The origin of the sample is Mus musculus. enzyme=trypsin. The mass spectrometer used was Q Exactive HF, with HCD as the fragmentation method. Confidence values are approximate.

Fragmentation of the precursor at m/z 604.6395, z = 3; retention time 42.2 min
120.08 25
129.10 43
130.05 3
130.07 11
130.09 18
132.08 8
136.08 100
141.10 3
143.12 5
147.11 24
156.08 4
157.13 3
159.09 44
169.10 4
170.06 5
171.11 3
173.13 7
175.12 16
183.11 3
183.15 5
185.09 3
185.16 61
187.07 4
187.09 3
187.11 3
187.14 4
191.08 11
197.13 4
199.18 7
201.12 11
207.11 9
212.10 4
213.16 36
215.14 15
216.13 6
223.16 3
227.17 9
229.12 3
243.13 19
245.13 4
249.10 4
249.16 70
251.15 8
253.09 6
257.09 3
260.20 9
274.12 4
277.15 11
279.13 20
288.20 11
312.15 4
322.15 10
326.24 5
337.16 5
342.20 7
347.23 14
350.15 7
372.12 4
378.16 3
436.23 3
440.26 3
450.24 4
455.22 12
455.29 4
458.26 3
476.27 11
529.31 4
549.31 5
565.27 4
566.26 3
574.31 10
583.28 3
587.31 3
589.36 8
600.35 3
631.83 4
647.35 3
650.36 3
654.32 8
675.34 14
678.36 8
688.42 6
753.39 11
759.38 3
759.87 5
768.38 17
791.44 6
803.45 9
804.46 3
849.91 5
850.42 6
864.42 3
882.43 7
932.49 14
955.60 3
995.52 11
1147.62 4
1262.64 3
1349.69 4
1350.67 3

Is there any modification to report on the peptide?
None.

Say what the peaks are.
147.11 y1 +K | 260.20 y2 +I | 347.23 y3 +S | 476.27 y4 +E | 589.36 y5 +I | 688.42 y6 +V | 803.45 y7 +D | 932.49 y8 +E | 1147.62 y10 +SK | 574.31 y10++ | 1262.64 y11 +D | 631.83 y11++ | 675.34 y12++ +S | 768.38 y13++ +W | 849.91 y14++ +Y | 277.15 b2 +IY | 129.10 y1-H2O | 130.09 y1-NH3 | 458.26 y4-H2O | 759.38 y13-H2O++ | 759.87 y13-NH3++ | 249.16 a2 | 173.13 internal SI-CO | 183.11 internal SI-H2O | 185.16 internal VI-CO | 201.12 internal SI | 213.16 internal VI | 215.14 internal IE-CO | 216.13 internal SK | 243.13 internal IE | 274.12 internal WS | 322.15 internal YW-CO | 342.20 internal VIE | 350.15 internal YW | 136.08 Imm-Y | 159.09 Imm-W | 850.42 y14++ iso1

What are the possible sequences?
IYWSDSKEDVIESIK
Probability correct: 99%

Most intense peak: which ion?
m/z 136.08 is labelled Imm-Y, which refers to the immonium ion of tyrosine.

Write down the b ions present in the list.
b2.

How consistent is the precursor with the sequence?
Taking 604.6402 as the calculated m/z, the error equals -1.2 ppm.

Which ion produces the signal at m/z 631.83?
The peak at m/z 631.83 is y11++: the last 11 residues (DSKEDVIESIK), charge 2+.